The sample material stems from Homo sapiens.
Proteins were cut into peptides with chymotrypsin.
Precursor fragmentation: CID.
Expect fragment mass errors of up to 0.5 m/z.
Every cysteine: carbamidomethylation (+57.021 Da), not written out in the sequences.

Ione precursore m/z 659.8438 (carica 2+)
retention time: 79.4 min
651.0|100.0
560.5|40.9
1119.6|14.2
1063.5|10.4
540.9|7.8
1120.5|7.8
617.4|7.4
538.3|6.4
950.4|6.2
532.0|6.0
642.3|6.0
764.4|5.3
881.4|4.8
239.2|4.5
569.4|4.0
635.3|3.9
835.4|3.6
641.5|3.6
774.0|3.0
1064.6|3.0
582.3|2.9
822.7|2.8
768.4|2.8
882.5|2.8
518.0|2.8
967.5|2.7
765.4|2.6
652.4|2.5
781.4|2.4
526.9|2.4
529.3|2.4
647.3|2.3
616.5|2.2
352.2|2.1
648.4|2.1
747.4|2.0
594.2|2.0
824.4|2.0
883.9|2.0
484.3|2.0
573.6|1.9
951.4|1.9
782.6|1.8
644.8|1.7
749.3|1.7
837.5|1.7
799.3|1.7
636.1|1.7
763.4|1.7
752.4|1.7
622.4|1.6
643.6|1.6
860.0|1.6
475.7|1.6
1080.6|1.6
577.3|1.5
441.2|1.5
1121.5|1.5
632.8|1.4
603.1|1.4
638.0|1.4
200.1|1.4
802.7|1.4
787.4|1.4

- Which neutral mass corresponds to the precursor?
  A neutral mass of 1317.673 Da follows from (m/z − 1.00728) × 2.

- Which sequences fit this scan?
  QAPGKGLEWIGY - near certain, 99%

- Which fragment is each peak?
  651.0 [precursor-H2O++], 560.5 [y(10)++], 1119.6 [y(10)], 1063.5 [b(10)-NH3], 538.3 [y(4)], 950.4 [b(9)-NH3], 764.4 [b(8)-NH3], 239.2 [y(2)], 635.3 [b(7)-NH3], 1064.6 [b(10)-NH3 M+1], 967.5 [b(9)], 765.4 [b(8)-NH3 M+1], 652.4 [b(7)], 781.4 [b(8)], 352.2 [y(3)], 951.4 [b(9)-NH3 M+1], 636.1 [b(7)-NH3 M+1]

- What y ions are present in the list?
  y2, y3, y4 and y10.

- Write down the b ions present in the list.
  b7, b8 and b9.

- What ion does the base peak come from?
  The annotation at m/z 651.0 is precursor-H2O++, which stands for the whole peptide after loss of water.

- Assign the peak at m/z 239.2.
  m/z 239.2, ion y(2), the last 2 residues (GY), charge 1+.